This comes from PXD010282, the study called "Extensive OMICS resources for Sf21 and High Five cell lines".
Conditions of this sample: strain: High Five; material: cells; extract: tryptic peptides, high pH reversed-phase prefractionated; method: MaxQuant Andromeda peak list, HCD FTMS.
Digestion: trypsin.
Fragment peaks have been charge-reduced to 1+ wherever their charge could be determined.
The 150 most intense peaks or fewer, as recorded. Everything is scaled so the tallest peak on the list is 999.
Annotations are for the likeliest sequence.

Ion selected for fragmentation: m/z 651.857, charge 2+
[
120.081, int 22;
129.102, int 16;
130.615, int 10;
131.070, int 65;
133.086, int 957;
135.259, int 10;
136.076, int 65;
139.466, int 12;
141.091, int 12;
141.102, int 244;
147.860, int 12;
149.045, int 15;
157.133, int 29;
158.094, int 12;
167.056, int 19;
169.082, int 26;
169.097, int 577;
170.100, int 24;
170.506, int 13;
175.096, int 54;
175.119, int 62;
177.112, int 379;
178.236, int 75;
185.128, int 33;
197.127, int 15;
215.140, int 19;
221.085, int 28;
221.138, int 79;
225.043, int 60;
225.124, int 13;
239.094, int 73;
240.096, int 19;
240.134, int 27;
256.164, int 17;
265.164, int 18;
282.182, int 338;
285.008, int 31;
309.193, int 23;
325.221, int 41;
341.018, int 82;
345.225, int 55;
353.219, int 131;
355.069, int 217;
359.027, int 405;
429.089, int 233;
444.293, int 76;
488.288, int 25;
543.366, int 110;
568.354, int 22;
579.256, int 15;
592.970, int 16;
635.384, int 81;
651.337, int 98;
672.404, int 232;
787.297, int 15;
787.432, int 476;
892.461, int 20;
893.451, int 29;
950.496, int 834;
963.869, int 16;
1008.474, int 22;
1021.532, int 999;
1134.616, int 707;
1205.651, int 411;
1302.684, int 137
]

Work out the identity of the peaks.
136.076 [imm. Y], 141.102 [a2], 157.133 [internal AL-CO], 158.094 [y1-NH3], 169.097 [b2], 170.100 [b2 13C], 175.119 [y1], 185.128 [internal AL], 256.164 [internal ALA], 282.182 [b3], 325.221 [a4], 345.225 [y3], 353.219 [b4], 444.293 [y4], 543.366 [y5], 672.404 [y6], 787.432 [y7], 950.496 [y8], 1021.532 [y9], 1134.616 [y10], 1205.651 [y11]

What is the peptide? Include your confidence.
PALAYDEVVAVR
Confidence in the match: 99%
Alternative assignments: nothing close

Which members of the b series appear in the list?
b2, b3 and b4.